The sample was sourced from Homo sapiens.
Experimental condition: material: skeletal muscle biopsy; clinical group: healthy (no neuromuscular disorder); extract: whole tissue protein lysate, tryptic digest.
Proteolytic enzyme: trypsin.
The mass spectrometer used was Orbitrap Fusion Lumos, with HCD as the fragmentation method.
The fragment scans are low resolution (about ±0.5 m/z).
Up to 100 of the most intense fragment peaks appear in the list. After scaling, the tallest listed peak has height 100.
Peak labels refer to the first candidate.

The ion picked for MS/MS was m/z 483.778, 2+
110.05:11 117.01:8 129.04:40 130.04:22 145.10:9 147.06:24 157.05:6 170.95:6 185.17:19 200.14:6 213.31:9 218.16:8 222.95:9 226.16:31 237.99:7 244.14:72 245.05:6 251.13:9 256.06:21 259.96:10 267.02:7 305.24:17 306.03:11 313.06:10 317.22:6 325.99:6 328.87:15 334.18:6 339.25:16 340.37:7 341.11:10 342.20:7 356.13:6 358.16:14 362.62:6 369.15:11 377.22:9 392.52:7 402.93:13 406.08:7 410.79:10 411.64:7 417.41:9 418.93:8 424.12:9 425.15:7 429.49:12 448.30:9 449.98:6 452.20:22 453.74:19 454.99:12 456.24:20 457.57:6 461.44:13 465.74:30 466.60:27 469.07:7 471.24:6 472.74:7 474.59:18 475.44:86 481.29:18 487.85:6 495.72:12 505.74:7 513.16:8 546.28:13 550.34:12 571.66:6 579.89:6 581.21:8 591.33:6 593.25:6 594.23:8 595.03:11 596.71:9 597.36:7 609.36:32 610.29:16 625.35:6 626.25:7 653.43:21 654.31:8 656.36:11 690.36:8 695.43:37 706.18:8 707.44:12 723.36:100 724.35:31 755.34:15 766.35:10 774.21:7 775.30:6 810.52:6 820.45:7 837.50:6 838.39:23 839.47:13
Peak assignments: 129.04: a1 or y1-H2O | 147.06: y1 | 226.16: a2 | 244.14: y2 | 358.16: y3 | 481.29: b4 | 591.33: b5-H2O | 609.36: b5 | 610.29: b5 isotope | 723.36: b6 | 724.35: b6 isotope | 810.52: y7 | 820.45: b7
Putative IDs:
- RPNIQNPK	good
Mods: none
Molecular formula: C41H71N15O12
Calculated mass: 965.5407 Da
Explained intensity: 28%
Cleavages seen: 5 of 7
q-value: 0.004
Protein match: Voltage-dependent calcium channel subunit alpha-2/delta-1 (CACNA2D1, P54289)
Protein's organism: Homo sapiens
Measured neutral mass: 965.541 Da
Order not shown by the fragments: P2-I4